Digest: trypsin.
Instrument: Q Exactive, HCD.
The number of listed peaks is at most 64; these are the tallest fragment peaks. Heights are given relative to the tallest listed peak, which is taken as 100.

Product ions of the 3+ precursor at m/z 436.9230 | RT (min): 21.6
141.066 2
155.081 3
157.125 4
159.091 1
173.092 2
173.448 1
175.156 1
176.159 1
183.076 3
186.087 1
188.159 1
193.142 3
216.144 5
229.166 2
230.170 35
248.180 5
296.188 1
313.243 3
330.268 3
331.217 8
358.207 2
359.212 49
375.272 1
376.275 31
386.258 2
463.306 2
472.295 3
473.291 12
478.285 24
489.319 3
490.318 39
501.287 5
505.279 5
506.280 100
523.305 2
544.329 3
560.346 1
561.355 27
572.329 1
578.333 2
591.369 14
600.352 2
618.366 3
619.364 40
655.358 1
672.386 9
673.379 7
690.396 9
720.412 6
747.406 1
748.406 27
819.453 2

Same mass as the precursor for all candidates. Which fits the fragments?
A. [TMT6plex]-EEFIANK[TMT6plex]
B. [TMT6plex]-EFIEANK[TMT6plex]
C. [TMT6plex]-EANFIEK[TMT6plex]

B, that is, [TMT6plex]-EFIEANK[TMT6plex]. Matched fragment ions of the b and y series: 6 for A, 8 for B and 2 for C.

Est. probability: 0.99
Peak labels:
m/z 506.280: b2
m/z 359.212: b1
m/z 619.364: b3
m/z 490.318: y2
m/z 230.170: whole tag
m/z 376.275: y1
m/z 561.355: y3
m/z 748.406: b4
m/z 478.285: a2
m/z 591.369: a3
m/z 473.291: y2-NH3
m/z 672.386: y4-H2O
m/z 690.396: y4
m/z 331.217: a1
m/z 720.412: a4
m/z 544.329: y3-NH3
m/z 186.087: int(AN)